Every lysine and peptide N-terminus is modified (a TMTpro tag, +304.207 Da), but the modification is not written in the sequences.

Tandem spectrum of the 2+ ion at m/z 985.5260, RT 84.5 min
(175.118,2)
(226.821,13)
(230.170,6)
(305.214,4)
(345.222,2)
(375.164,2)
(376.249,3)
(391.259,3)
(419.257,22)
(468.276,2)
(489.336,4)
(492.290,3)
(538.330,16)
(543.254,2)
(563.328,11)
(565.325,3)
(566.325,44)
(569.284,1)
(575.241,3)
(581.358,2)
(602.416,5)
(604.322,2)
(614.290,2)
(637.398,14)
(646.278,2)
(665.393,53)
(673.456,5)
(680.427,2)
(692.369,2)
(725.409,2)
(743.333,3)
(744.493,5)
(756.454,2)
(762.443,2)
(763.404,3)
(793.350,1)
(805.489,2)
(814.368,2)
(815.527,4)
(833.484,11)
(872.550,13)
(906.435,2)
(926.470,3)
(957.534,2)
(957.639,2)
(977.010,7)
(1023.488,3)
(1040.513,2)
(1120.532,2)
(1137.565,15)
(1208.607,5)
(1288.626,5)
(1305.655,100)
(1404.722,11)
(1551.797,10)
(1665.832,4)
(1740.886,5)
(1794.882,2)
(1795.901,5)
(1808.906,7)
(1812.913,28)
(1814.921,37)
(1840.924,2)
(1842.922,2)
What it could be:
1) NFVPAPNYAEAFLGR - very high, 99%
Modified residues: only the fixed ones; Elemental formula: C86[13C]7H137N21[15N]2O24; Intensity explained: 68%; Bonds covered: 13 of 14; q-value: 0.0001
Fragment annotation: 175.118: y1, 305.214: whole tag, 345.222: y3, 375.164: internal-PNY, 391.259: a1, 419.257: b1, 492.290: y4, 538.330: a2, 543.254: internal-PAPNY, 563.328: y5, 566.325: b2, 569.284: y10++, 575.241: internal-PNYAE, 614.290: internal-PAPNYA, 637.398: a3, 646.278: internal-PNYAEA, 665.393: b3, 692.369: y6, 762.443: b4, 763.404: y7, 805.489: a5, 833.484: b5, 926.470: y8, 977.010: precursor-NH3++, 1023.488: y9-NH3, 1040.513: y9, 1120.532: y10-NH3, 1137.565: y10, 1208.607: y11, 1288.626: y12-NH3, 1305.655: y12, 1404.722: y13, 1551.797: y14

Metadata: enzyme=trypsin. Note that the instrument was Orbitrap Fusion Lumos.